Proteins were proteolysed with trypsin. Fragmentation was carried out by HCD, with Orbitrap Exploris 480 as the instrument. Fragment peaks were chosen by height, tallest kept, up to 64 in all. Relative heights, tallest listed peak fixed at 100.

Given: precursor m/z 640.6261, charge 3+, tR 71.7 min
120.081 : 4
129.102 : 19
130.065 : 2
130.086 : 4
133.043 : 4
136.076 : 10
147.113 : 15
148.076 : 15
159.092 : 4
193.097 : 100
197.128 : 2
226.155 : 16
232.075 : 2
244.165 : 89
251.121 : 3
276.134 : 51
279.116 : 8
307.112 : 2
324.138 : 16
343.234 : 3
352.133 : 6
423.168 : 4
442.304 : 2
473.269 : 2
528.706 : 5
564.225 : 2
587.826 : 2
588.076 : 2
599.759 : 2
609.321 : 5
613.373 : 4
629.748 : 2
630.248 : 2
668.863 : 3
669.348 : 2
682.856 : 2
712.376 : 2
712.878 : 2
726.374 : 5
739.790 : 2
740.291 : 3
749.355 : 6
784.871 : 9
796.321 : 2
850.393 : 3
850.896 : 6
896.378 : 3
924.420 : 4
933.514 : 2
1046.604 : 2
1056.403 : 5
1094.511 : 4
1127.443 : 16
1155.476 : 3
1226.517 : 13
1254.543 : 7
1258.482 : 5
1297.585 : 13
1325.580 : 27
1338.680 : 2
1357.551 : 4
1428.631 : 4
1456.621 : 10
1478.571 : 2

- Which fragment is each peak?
  147.11 -> y(1) +K, 244.17 -> y(2) +P, 343.23 -> y(3) +V, 442.30 -> y(4) +V, 933.51 -> y(8), 1046.60 -> y(9) +L, 749.36 -> y(12)^2 +C(cam)C(cam)M, 784.87 -> y(13)^2 +A, 850.39 -> y(14)^2 +M, 352.13 -> b(2) +(cam)-YM, 423.17 -> b(3) +A, 1478.57 -> b(11), 739.79 -> b(11)^2, 129.10 -> y(1)-H2O, 130.09 -> y(1)-NH3, 226.16 -> y(2)-H2O, 193.10 -> a(1), 324.14 -> a(2), 197.13 -> int(VP), 232.08 -> int(AC(cam)), 133.04 -> imm. C(cam), 136.08 -> imm. Y, 740.29 -> b(11)^2 iso1, 850.90 -> y(14)^2 iso1

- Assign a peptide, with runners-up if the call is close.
  (cam)-YMAC(cam)C(cam)MLYRGDVVPK (confidence 0.90)

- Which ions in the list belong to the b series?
  b2, b3 and b11.

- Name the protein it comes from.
  Tubulin alpha chain (LOC113497986, A0A2H4WW89), residues 312 to 326; number of other genes with the same peptide: 3.

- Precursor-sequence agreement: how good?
  Taking 640.6260 as the calculated m/z, the error equals +0.1 ppm.